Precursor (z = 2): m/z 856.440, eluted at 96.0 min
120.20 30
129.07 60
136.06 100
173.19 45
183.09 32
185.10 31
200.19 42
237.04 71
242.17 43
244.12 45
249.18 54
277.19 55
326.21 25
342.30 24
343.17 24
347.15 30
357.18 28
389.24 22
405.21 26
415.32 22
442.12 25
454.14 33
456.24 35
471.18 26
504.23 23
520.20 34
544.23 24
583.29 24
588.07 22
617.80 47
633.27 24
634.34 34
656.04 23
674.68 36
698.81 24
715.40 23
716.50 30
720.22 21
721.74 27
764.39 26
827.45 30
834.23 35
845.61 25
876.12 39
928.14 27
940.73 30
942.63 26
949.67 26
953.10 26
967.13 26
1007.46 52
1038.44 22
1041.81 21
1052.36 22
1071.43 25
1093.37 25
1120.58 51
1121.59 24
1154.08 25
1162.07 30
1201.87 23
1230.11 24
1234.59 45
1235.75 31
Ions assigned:
| m/z | ion |
|---|---|
| 237.04 | y2 |
| 277.19 | b2 |
| 405.21 | b3 |
| 520.20 | b4 |
| 633.27 | b5 |
| 764.39 | b6 |
| 1007.46 | b8 |
| 504.23 | b8 2+ |
| 1120.58 | b9 |
| 1234.59 | b10 |
| 617.80 | b10 2+ |
| 347.15 | y3-H2O |
| 249.18 | a2 |
| 120.20 | F immonium |
| 136.06 | Y immonium |
| 1121.59 | b9 M+1 |
| 1235.75 | b10 M+1 |
First choice: IYQDLMKDINLQFA
Est. probability: 0.99
Lower-ranked matches: nothing close
Mods: none
Theoretical neutral mass: 1710.8651 Da
Matched intensity: 35%
Backbone bonds with an ion: 9 of 13
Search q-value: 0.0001
Residues the ladder does not order: I1-Y2, K7-D8, L11-Q12, F13-A14

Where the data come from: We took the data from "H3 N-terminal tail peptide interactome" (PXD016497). This one is from Xenopus laevis. Experimental condition: material: egg extract; extract: biotinylated H3.3 N-terminal tail peptide pull-down, streptavidin beads. The digestion used trypsin. How were the spectra acquired? On Orbitrap Fusion, using HCD. Low-resolution MS/MS; allow 0.5 m/z on fragment masses.